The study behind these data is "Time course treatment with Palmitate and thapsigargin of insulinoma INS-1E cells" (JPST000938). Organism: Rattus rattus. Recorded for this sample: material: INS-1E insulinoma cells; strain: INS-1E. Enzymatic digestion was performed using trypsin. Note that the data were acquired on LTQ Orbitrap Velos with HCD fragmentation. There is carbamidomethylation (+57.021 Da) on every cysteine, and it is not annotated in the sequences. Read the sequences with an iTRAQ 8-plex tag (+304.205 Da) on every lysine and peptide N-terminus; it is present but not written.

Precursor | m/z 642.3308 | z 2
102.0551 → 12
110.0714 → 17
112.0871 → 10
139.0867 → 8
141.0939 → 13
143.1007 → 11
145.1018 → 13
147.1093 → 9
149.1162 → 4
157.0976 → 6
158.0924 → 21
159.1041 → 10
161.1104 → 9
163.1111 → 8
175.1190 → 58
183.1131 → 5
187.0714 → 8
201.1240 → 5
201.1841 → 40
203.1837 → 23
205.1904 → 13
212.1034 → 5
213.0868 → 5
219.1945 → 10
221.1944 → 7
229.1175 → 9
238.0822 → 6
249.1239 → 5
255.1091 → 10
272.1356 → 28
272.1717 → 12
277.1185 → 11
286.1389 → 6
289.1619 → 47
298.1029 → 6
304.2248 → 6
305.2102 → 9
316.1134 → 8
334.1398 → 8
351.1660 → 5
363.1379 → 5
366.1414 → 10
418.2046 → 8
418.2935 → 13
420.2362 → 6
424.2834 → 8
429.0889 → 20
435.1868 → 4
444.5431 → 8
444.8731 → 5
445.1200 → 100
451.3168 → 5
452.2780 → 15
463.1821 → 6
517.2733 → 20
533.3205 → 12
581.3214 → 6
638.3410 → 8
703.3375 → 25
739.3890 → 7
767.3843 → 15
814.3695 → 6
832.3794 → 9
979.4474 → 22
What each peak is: 102.0551: immonium E | 112.0871: immonium R-NH3 | 158.0924: y1-NH3 | 175.1190: y1 | 272.1356: y2-NH3 | 286.1389: internal-GEV | 289.1619: y2 | 298.1029: internal-EGE-H2O | 305.2102: intact tag | 316.1134: internal-EGE | 418.2046: y3 | 424.2834: a1 | 452.2780: b1 | 517.2733: y4 | 581.3214: b2 | 638.3410: b3 | 703.3375: y6 | 739.3890: a4 | 767.3843: b4 | 814.3695: y7-H2O | 832.3794: y7
Peptide matches: {"FEGEVENR": "99%"}
Monoisotopic mass: 1282.6460 Da
Mass error: +0.8 ppm
Intensity explained: 39%
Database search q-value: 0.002
Measured neutral mass: 1282.647 Da
Order not fixed by the main ion series: none